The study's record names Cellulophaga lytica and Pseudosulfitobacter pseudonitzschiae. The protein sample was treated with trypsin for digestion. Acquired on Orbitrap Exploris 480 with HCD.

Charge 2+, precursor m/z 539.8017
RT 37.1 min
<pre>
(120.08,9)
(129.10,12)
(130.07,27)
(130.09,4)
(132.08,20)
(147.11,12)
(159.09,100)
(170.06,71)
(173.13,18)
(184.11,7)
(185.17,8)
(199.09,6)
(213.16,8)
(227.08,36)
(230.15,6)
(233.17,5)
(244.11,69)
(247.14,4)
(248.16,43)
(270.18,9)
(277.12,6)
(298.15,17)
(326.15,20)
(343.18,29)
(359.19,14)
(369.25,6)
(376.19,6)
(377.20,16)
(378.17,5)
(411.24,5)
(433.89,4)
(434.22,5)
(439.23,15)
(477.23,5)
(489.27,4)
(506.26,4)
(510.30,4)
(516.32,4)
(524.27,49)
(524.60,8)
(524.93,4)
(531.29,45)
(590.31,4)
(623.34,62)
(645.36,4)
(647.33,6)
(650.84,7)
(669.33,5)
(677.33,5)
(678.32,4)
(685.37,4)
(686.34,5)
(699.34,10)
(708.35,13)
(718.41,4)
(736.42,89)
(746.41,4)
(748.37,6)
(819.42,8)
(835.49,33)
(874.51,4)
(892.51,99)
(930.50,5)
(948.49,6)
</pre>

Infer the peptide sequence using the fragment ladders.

The precursor ion (m/z 539.8017, charge 2+) has a neutral mass of 1077.589 Da.

With water plus a proton (19.018) as the starting point, the y ladder from the C-terminus reads:
y1 147.11: +128.09 = K
y2 248.16: +101.05 = T
y3 377.20: +129.04 = E
y4 524.27: +147.07 = F
y5 623.34: +99.07 = V
y6 736.42: +113.08 = L/I
y7 835.49: +99.07 = V
y8 892.51: +57.02 = G
Step from the final y ion to the whole peptide (MH+): 186.09 = W

b ions, from the N-terminus, starting at a proton (1.007):
b2 244.11: +243.10 = maybe D + K, or D + Q, or E + N, or G + W; order not shown
b3 343.18: +99.07 = V

We match the spectrum to WGVIVFETK, calculated mass 1077.586 Da. The ladders do not distinguish L from I.

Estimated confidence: 0.99
Ion assignments: 147.11 (y1 +K), 248.16 (y2 +T), 377.20 (y3 +E), 524.27 (y4 +F), 623.34 (y5 +V), 736.42 (y6 +I), 835.49 (y7 +V), 892.51 (y8 +G), 244.11 (b2 +WG), 343.18 (b3 +V), 129.10 (y1-H2O), 130.09 (y1-NH3), 230.15 (y2-H2O), 359.19 (y3-H2O), 506.26 (y4-H2O), 718.41 (y6-H2O), 531.29 (parent-NH3^2+), 185.17 (internal VI-CO), 213.16 (internal VI), 247.14 (internal VF), 270.18 (internal GVI), 277.12 (internal FE), 369.25 (internal GVIV), 376.19 (internal VFE), 378.17 (internal FET), 477.23 (internal VFET), 489.27 (internal IVFE), 120.08 (F immonium), 159.09 (W immonium)